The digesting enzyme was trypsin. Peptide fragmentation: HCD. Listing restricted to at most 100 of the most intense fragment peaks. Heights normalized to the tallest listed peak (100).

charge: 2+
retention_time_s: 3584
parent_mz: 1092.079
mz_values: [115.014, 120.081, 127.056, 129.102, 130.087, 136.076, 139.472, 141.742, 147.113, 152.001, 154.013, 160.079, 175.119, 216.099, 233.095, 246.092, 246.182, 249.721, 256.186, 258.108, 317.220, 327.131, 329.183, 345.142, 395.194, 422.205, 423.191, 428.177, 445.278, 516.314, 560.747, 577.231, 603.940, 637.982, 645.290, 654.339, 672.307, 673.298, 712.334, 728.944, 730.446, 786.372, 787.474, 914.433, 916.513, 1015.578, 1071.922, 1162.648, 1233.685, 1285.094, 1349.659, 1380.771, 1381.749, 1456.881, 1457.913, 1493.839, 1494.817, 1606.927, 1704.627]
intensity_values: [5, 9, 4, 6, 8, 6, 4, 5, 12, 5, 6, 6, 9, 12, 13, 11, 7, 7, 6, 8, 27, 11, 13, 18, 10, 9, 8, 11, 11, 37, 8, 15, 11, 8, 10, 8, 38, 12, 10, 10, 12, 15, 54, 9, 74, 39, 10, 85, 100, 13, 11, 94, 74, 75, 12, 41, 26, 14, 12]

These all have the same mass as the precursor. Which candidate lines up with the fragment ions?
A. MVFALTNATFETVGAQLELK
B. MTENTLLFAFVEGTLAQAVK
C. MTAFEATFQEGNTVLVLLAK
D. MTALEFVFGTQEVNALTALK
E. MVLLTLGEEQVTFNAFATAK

It's B: MTENTLLFAFVEGTLAQAVK.

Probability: 0.99
Assigned peaks:
- 1233.685: y12
- 1380.771: y13
- 1162.648: y11
- 916.513: y9
- 787.474: y8
- 1493.839: y14
- 1015.578: y10
- 672.307: b6-18
- 516.314: y5
- 317.220: y3
- 345.142: int(TEN)
- 786.372: b7-17
- 577.231: b5
- 1606.927: y15
- 233.095: b2
- 329.183: int(NTL)
- 147.113: y1
- 216.099: int(NT)
- 730.446: y7
- 445.278: y4
- 327.131: int(TEN-18)
- 120.081: imm. F
- 130.087: y1-17
- 246.182: y2
- 129.102: y1-18